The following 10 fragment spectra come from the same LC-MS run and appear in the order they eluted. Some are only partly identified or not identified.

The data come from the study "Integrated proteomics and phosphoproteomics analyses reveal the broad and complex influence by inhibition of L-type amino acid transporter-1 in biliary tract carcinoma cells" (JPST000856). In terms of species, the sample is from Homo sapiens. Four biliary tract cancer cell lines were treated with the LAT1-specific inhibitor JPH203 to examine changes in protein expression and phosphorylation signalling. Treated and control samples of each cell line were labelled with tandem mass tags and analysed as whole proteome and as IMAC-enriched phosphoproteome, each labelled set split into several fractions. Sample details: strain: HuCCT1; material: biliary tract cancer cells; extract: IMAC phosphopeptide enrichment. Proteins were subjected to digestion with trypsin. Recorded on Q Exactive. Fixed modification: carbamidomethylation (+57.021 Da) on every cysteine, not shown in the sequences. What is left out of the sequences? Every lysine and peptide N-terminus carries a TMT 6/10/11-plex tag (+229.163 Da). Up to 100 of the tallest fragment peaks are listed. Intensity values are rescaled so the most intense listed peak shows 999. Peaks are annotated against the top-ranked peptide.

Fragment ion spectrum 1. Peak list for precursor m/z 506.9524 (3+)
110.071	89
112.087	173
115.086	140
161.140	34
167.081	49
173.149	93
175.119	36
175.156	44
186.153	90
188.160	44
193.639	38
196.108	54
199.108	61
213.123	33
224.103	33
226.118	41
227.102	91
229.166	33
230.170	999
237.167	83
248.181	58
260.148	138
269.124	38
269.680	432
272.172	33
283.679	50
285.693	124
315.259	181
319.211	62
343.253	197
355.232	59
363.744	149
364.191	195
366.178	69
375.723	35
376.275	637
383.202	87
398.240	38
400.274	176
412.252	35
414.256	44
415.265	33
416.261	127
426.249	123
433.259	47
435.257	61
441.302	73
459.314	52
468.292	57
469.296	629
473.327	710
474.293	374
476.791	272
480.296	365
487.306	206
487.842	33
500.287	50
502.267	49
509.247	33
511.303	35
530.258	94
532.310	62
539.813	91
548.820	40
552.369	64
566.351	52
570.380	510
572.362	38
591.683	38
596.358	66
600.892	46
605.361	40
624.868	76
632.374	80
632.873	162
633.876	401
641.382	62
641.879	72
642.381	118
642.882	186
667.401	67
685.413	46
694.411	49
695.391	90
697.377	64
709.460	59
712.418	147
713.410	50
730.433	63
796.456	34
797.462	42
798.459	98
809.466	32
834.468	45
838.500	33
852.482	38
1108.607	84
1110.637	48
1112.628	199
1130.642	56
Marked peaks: 376.28 (y1), 473.33 (y2), 237.17 (y2^2), 570.38 (y3), 285.69 (y3^2), 363.74 (y4^2), 476.79 (y6^2), 343.25 (b1), 400.27 (b2), 552.37 (y3-18), 709.46 (y4-17), 355.23 (y4-17^2), 838.50 (y5-17), 511.30 (y7-98^2), 539.81 (y8-98^2), 469.30 (b3-98), 566.35 (b4-98), 695.39 (b5-98), 426.25 (b6-98^2), 315.26 (a1), 474.29 (prec-98^3), 383.20 (int. PER), 112.09 (imm(R-17)), 230.17 (tag ion)
Plausible peptides:
* LGS(+79.97)PERPPK (firm)
Precursor error: -1.3 ppm | Matched intensity: 49% | Protein match: Coiled-coil domain-containing protein 86 (CCDC86, Q9H6F5) | Species: Homo sapiens | Observed mass: 1517.835 Da

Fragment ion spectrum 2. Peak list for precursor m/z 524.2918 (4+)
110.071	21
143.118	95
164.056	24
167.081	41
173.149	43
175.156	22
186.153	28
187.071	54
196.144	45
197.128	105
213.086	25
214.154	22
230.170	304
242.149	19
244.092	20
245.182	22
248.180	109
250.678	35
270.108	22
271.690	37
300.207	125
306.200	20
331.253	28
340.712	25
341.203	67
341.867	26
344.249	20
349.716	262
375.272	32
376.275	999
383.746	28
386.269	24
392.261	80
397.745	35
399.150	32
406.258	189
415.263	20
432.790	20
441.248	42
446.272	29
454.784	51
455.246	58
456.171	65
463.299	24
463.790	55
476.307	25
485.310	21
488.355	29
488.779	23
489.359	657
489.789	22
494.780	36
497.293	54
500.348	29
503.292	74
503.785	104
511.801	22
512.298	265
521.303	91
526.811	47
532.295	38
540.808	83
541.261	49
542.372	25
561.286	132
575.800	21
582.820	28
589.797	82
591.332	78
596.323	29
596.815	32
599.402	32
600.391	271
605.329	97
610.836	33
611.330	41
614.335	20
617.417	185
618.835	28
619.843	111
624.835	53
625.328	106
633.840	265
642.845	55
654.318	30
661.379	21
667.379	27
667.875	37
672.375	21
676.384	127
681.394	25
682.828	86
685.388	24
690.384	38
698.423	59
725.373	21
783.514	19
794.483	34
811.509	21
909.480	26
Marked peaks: 376.28 (y1), 489.36 (y2), 245.18 (y2^2), 617.42 (y3), 386.27 (b1), 542.37 (b2), 271.69 (b2^2), 909.48 (b5), 455.25 (b5^2), 561.29 (b7^2), 589.80 (b8^2), 654.32 (b9^2), 682.83 (b10^2), 600.39 (y3-17), 306.20 (b3-18^2), 698.42 (b4-98), 349.72 (b4-98^2), 811.51 (b5-98), 406.26 (b5-98^2), 454.78 (b6-98^2), 512.30 (b7-98^2), 540.81 (b8-98^2), 605.33 (b9-98^2), 633.84 (b10-98^2), 690.38 (b11-98^2), 187.07 (int. GE), 213.09 (int. PN(+0.98)), 214.15 (int. LQ-28), 242.15 (int. LQ), 244.09 (int. GEG), 270.11 (int. PN(+0.98)G), 399.15 (int. PN(+0.98)GE), 456.17 (int. PN(+0.98)GEG), 230.17 (tag ion)
Plausible peptides:
* RRSS(+79.97)LPN(+0.98)GEGLQLK (good)
Precursor error: -0.9 ppm | Matched intensity: 61% | Protein match: Protein phosphatase 1H (PPM1H, Q9ULR3) | Species: Homo sapiens | Observed mass: 2093.138 Da

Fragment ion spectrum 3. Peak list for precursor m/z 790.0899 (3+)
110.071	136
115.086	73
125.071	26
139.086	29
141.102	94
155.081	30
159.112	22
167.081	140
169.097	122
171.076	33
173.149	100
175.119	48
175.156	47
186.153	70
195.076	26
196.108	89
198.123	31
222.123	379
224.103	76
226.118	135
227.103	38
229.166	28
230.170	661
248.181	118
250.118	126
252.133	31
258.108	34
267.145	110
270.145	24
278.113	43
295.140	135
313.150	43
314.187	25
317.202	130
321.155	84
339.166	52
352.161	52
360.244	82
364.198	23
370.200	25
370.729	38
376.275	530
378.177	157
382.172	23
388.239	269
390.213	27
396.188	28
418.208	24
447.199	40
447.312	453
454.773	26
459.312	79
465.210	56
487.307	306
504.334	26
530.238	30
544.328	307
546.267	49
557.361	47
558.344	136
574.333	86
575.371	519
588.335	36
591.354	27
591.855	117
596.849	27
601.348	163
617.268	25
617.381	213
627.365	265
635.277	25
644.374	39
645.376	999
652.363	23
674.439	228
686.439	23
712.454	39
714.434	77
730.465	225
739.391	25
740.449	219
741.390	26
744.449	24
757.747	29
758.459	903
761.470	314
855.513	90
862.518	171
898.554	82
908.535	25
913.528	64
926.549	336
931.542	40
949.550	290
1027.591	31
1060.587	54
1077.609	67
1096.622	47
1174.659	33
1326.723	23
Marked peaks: 376.28 (y1), 447.31 (y2), 575.37 (y3), 674.44 (y4), 761.47 (y5), 862.52 (y6), 949.55 (y7), 1077.61 (y8), 1174.66 (y9), 317.20 (b1), 388.24 (b2), 487.31 (b3), 544.33 (b4), 645.38 (b5), 758.46 (b6), 855.51 (b7), 926.55 (b8), 1027.59 (b9), 557.36 (y3-18), 558.34 (y3-17), 744.45 (y5-17), 931.54 (y7-18), 1060.59 (y8-17), 627.37 (b5-18), 740.45 (b6-18), 908.54 (b8-18), 1096.62 (b10-98), 360.24 (a2), 459.31 (a3), 617.38 (a5), 730.47 (a6), 898.55 (a8), 141.10 (int. PA-28), 169.10 (int. PA), 198.12 (int. PQ-28), 226.12 (int. PQ), 252.13 (int. PAT-18), 270.15 (int. PAT), 295.14 (int. PQS-18), 313.15 (int. PQS), 230.17 (tag ion)
Plausible peptides:
* SAVGTLPATS(+79.97)PQSTSVQAK (good)
Precursor error: +1.1 ppm | Matched intensity: 72% | Protein match: Treacle protein (TCOF1, Q13428) | Species: Homo sapiens | Observed mass: 2367.248 Da

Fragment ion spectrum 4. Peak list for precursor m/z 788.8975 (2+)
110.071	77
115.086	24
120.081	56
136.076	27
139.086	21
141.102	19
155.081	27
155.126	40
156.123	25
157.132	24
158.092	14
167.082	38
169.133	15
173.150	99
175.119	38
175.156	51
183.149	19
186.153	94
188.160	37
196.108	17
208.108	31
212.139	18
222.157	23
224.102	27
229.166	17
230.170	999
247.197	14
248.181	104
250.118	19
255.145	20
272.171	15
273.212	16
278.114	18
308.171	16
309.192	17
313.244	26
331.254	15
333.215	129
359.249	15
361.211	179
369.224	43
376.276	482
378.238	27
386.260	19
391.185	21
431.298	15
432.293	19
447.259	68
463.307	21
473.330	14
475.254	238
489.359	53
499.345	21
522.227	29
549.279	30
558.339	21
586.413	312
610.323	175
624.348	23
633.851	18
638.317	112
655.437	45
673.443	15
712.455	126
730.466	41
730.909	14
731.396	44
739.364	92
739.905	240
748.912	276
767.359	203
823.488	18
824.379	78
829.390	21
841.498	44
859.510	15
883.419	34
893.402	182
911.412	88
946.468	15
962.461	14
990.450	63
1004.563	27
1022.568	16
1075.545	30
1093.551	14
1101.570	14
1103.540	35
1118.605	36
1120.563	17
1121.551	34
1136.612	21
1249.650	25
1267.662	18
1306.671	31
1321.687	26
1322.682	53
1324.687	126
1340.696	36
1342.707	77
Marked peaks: 376.28 (y1), 489.36 (y2), 586.41 (y3), 361.21 (b1), 475.25 (b2), 638.32 (b3), 767.36 (b4), 824.38 (b5), 359.25 (y1-17), 655.44 (y4-98), 712.46 (y5-98), 841.50 (y6-98), 1004.56 (y7-98), 1118.61 (y8-98), 893.40 (b6-98), 990.45 (b7-98), 1103.54 (b8-98), 333.22 (a1), 447.26 (a2), 610.32 (a3), 739.36 (a4), 739.91 (prec-98^2), 250.12 (int. NY-28), 278.11 (int. NY), 136.08 (imm(Y)), 230.17 (tag ion)
Plausible peptides:
* MNYEGS(+79.97)PIK (firm)
Precursor error: +1.9 ppm | Matched intensity: 61% | Protein match: Nucleophosmin (NPM1, P06748) | Species: Homo sapiens | Observed mass: 1575.780 Da

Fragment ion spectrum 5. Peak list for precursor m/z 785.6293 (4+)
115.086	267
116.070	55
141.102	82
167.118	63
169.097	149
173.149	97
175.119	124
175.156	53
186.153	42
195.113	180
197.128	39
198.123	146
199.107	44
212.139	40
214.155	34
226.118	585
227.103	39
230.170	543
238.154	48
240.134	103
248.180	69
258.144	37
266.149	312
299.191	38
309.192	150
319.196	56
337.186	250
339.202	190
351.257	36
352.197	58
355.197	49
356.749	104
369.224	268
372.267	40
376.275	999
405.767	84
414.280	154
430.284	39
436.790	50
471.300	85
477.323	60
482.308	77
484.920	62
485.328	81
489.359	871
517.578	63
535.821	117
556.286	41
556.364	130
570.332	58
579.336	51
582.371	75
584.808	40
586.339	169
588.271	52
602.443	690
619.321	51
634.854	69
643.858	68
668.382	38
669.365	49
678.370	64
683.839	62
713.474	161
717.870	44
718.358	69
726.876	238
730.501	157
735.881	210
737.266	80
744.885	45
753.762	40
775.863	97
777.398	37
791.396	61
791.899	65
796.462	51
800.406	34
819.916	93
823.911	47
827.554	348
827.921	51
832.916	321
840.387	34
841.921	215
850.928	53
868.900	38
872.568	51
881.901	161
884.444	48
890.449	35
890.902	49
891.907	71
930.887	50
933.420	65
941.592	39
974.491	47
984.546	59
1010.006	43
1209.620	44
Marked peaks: 376.28 (y1), 489.36 (y2), 602.44 (y3), 730.50 (y4), 827.55 (y5), 414.28 (y5^2), 582.37 (y9^2), 372.27 (b2^2), 872.57 (b3), 436.79 (b3^2), 584.81 (b5^2), 713.47 (y4-17), 405.77 (y5-17^2), 941.59 (b4-98), 471.30 (b4-98^2), 535.82 (b5-98^2), 579.34 (b6-98^2), 619.32 (b6-18^2), 643.86 (b7-98^2), 683.84 (b7-18^2), 240.13 (int. PAA), 266.15 (int. PPA), 337.19 (int. PPAA), 339.20 (int. PQL), 230.17 (tag ion)
Plausible peptides:
* KRES(+79.97)ESES(+79.97)DET(+79.97)PPAAPQLIK (tentative)
* KRES(+79.97)ES(+79.97)ESDET(+79.97)PPAAPQLIK (speculative)
* KRES(+79.97)ES(+79.97)ES(+79.97)DETPPAAPQLIK (speculative)
These differ only in where the modification sits.
Protein match: H/ACA ribonucleoprotein complex subunit DKC1 (DKC1, O60832) | Species: Homo sapiens | Observed mass: 3138.488 Da

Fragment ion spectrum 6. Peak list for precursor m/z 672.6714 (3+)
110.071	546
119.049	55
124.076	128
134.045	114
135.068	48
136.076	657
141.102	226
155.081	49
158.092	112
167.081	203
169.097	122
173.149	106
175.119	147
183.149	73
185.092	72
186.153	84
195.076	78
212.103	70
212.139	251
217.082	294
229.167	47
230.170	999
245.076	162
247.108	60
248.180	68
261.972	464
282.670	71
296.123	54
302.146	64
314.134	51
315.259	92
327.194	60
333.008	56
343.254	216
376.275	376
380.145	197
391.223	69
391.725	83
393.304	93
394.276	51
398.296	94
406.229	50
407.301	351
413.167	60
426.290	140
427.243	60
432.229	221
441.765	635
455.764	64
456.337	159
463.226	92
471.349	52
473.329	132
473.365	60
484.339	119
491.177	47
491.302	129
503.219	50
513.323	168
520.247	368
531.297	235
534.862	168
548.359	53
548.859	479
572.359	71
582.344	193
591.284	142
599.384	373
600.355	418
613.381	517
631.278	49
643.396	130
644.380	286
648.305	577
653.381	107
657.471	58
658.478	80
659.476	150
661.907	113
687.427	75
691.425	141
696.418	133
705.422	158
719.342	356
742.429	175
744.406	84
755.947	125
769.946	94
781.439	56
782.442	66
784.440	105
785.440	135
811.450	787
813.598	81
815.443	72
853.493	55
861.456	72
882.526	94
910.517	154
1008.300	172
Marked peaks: 134.05 (y1), 343.25 (b1), 456.34 (b2), 813.60 (b3), 407.30 (b3^2), 484.34 (b5^2), 548.86 (b6^2), 613.38 (b7^2), 661.91 (b8^2), 705.42 (b9^2), 769.95 (b10^2), 217.08 (y2-98), 380.15 (y3-98), 398.30 (b3-18^2), 696.42 (b9-18^2), 315.26 (a1), 296.12 (int. EPS-18), 314.13 (int. EPS), 413.17 (int. PGEE), 136.08 (imm(Y)), 230.17 (tag ion)
Plausible peptides:
* LLKPGEEPSEYT(+79.97)D (fair)
* LLKPGEEPSEY(+79.97)TD (speculative)
* LLKPGEEPS(+79.97)EYTD (speculative)
These differ only in where the modification sits.
Protein match: Membrane-associated progesterone receptor component 2 (PGRMC2, O15173) | Species: Homo sapiens | Observed mass: 2014.992 Da

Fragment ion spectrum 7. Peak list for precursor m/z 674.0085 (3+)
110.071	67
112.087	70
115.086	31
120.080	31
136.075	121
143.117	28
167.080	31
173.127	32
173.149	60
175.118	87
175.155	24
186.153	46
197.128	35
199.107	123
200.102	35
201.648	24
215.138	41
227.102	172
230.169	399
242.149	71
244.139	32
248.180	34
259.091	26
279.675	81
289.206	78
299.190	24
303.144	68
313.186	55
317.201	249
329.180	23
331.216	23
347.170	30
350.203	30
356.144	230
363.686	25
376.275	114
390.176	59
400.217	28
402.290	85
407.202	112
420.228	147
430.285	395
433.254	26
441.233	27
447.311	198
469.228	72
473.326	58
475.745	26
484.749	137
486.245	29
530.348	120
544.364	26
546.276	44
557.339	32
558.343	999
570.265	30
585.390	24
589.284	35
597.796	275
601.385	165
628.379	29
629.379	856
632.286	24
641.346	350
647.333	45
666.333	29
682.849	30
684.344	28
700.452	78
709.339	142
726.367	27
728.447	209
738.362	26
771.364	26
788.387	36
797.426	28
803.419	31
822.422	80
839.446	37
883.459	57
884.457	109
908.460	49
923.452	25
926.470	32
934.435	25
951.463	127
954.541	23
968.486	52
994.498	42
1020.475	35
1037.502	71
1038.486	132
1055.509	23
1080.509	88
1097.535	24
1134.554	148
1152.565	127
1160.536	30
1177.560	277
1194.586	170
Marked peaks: 175.12 (y1), 317.20 (b1), 430.29 (b2), 558.34 (b3), 629.38 (b4), 728.45 (b5), 954.54 (b7), 923.45 (b13^2), 244.14 (y2-98), 407.20 (y3-98), 726.37 (y5-98), 363.69 (y5-98^2), 839.45 (y6-98), 420.23 (y6-98^2), 968.49 (y7-98), 484.75 (y7-98^2), 1097.54 (y8-98), 1194.59 (y9-98), 597.80 (y9-98^2), 647.33 (y10-98^2), 682.85 (y11-98^2), 803.42 (y13-98^2), 289.21 (a1), 402.29 (a2), 530.35 (a3), 601.39 (a4), 700.45 (a5), 641.35 (prec-98^3), 197.13 (int. VP), 199.11 (int. PE-28), 200.10 (int. QA), 227.10 (int. PE), 242.15 (int. LQ), 259.09 (int. EE), 313.19 (int. LQA), 356.14 (int. PEE), 433.25 (int. IYR), 469.23 (int. PEEI), 632.29 (int. PEEIY), 788.39 (int. PEEIYR), 112.09 (imm(R-17)), 136.08 (imm(Y)), 230.17 (tag ion)
Plausible peptides:
* SLQAVPEEIYRYS(+79.97)R (firm)
Precursor error: +0.4 ppm | Matched intensity: 66% | Protein match: Protein scribble homolog (SCRIB, Q14160) | Species: Homo sapiens | Observed mass: 2019.004 Da

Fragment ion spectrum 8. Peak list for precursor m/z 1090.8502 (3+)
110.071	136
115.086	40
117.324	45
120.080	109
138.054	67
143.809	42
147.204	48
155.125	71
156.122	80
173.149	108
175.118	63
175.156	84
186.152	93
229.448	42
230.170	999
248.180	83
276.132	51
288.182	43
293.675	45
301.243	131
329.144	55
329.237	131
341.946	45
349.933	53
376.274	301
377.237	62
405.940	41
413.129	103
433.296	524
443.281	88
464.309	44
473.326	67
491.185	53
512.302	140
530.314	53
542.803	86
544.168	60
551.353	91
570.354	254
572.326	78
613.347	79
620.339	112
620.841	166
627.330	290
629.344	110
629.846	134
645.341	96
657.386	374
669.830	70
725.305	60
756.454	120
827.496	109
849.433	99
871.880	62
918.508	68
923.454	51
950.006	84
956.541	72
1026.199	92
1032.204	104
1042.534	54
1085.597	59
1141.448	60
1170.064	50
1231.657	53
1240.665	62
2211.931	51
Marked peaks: 376.27 (y1), 433.30 (y2), 570.35 (y3), 657.39 (y4), 756.45 (y5), 827.50 (y6), 956.54 (y7), 542.80 (y8^2), 1231.66 (y9), 2211.93 (y17), 329.24 (b1), 443.28 (b2), 530.31 (b3), 645.34 (b4), 512.30 (b3-18), 627.33 (b4-18), 629.34 (b8-98^2), 669.83 (b8-17^2), 301.24 (a1), 276.13 (int. FQ), 329.14 (int. QEA), 110.07 (imm(H)), 120.08 (imm(F)), 230.17 (tag ion), 629.85 (b8-98^2 iso1)
Plausible peptides:
* VNSN(+0.98)GKES(+79.97)PGS(+79.97)SEFFQEAVSHGK (good)
Precursor error: +1.1 ppm | Matched intensity: 61% | Protein match: Mesoderm induction early response protein 1 (MIER1, Q8N108) | Species: Homo sapiens | Observed mass: 3269.529 Da

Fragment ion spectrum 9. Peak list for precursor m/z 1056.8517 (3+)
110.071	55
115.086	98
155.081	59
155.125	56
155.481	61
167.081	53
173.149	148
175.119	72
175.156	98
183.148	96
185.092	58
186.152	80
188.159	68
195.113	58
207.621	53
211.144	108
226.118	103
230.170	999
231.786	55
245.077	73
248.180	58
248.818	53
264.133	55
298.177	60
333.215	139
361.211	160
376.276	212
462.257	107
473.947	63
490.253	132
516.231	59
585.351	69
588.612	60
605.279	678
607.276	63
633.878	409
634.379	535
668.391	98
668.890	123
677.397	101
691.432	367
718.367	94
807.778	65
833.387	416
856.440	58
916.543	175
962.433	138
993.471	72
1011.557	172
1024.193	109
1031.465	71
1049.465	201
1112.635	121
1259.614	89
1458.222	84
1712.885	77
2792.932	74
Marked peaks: 376.28 (y1), 691.43 (y4), 916.54 (y6), 585.35 (y8^2), 633.88 (y9^2), 677.40 (y10^2), 361.21 (b1), 490.25 (b2), 605.28 (b3), 718.37 (b4), 833.39 (b5), 962.43 (b6), 668.39 (y10-18^2), 1712.89 (y14-17), 333.22 (a1), 462.26 (a2), 167.08 (int. SP-18), 183.15 (int. PL-28), 185.09 (int. SP), 195.11 (int. PP), 211.14 (int. PL), 226.12 (int. PQ), 245.08 (int. ED), 230.17 (tag ion), 634.38 (y9^2 iso1), 668.89 (y10-18^2 iso1)
Plausible peptides:
* MEDLDQ(+0.98)S(+79.97)PLVSSSDSPPRPQPAFK isolated at M+1 (good)
Matched intensity: 69% | Protein match: Reticulon-4 (RTN4, Q9NQC3) | Species: Homo sapiens | Observed mass: 3167.533 Da (M+1 peak)

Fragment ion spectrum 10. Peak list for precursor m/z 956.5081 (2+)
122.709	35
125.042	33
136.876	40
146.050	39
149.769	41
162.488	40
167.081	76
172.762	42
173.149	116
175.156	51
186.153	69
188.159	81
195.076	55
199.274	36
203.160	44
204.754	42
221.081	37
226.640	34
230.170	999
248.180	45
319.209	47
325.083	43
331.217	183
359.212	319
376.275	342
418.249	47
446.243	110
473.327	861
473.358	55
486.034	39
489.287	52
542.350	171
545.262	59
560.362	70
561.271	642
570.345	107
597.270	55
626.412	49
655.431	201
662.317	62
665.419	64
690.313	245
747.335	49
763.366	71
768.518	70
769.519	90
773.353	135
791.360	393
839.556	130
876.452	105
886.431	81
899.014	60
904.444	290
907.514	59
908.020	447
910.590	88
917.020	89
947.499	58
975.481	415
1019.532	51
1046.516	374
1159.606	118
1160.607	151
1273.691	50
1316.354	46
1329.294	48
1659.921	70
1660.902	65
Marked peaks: 376.28 (y1), 473.33 (y2), 359.21 (b1), 446.24 (b2), 561.27 (b3), 542.35 (y3-98), 655.43 (y4-98), 768.52 (y5-98), 839.56 (y6-98), 910.59 (y7-98), 773.35 (b5-17), 886.43 (b6-17), 331.22 (a1), 418.25 (a2), 947.50 (prec-17^2), 230.17 (tag ion), 769.52 (y5-98 iso1)
Plausible peptides:
* ESDQTLAALLS(+79.97)PK isolated at M+1 (speculative)
* ESDQ(+0.98)T(+79.97)LAALLSPK (speculative)
Observed mass: 1911.002 Da (M+1 peak)